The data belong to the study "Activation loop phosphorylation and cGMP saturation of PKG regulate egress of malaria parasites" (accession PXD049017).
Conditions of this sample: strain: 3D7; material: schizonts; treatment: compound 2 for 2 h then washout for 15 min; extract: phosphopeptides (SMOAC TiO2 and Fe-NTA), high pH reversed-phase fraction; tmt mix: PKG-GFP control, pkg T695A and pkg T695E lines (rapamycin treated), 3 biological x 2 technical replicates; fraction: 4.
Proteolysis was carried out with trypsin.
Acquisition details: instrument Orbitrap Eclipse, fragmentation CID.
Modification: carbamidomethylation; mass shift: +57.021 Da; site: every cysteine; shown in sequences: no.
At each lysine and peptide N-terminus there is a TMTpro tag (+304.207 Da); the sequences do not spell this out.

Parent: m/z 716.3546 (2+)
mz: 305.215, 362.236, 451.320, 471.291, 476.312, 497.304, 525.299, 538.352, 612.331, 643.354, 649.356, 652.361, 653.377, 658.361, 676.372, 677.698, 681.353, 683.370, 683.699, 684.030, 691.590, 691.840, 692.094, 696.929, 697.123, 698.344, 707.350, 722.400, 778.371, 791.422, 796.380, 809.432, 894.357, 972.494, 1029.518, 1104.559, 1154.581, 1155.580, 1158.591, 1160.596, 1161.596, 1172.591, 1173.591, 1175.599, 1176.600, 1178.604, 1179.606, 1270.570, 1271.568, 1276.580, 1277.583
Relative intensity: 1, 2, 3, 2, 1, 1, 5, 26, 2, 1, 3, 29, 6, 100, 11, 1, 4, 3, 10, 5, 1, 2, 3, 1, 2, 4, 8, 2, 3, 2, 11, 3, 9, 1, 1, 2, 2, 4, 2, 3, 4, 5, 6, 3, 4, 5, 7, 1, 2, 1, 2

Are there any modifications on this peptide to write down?
Yes, the peptide has phosphorylation on S4.

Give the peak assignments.
451.320 y1, 538.352 y2, 653.377 y3, 362.236 b1, 525.299 b2, 612.331 b3, 894.357 b5, 722.400 y4-H3PO4, 809.432 y5-H3PO4, 972.494 y6-H3PO4, 681.353 b4-H3PO4, 796.380 b5-H3PO4, 497.304 a2, 707.350 p-H2O++, 305.215 cleaved tag

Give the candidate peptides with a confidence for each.
GYSS[Phospho]DSK
Match confidence: confident, 98%
Next best: none in contention